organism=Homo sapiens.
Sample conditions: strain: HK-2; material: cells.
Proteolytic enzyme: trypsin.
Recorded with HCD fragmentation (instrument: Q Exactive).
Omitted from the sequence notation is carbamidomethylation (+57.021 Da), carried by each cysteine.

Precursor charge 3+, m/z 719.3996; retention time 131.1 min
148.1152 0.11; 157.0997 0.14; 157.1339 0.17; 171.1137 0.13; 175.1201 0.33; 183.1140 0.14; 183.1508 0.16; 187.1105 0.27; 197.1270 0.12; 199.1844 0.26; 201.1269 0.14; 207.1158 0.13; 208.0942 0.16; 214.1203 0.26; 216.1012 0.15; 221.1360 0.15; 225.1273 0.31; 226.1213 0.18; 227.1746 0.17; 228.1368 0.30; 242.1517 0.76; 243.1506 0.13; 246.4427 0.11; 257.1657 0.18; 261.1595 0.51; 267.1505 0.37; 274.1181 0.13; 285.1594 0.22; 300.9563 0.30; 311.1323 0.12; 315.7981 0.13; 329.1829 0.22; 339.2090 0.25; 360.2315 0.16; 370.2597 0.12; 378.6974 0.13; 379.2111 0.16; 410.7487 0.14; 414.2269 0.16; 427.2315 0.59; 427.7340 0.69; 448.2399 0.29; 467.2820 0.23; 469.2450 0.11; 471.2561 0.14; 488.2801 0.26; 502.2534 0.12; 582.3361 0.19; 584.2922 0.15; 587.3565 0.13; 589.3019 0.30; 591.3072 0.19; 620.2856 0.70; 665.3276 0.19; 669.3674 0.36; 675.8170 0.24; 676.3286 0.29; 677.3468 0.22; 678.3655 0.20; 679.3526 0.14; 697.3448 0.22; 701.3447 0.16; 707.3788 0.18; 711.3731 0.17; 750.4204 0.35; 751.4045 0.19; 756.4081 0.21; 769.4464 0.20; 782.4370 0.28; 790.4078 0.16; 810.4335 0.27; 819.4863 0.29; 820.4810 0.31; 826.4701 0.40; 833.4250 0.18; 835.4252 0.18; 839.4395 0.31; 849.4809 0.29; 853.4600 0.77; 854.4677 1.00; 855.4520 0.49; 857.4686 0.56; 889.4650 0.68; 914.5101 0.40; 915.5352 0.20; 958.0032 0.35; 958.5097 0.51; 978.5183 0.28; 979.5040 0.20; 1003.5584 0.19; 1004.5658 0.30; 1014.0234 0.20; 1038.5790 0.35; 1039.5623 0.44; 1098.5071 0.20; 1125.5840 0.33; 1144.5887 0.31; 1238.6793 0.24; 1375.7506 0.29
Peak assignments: b2-NH3+ (225.1273), b2+ (242.1517), y2+ (261.1595), b3+ (329.1829), y4-NH3+ (471.2561), y4+ (488.2801), y5+ (587.3565), y6+ (750.4204), y7+ (849.4809), y14++ (857.4686), y16++ (958.0032), y16++ isotope (958.5097), y8+ (978.5183), y9+ (1125.5840), y10+ (1238.6793), y11+ (1375.7506)
Suggested sequence: LQSNPLQHLFEVYVQVNK, 0.99
Modifications: none | Precursor mass error: +15.9 ppm | Matched intensity: 21% | Source protein: Probable arginine--tRNA ligase, mitochondrial (RARS2, Q5T160) | Position in protein: 194-211 | Protein's organism: Homo sapiens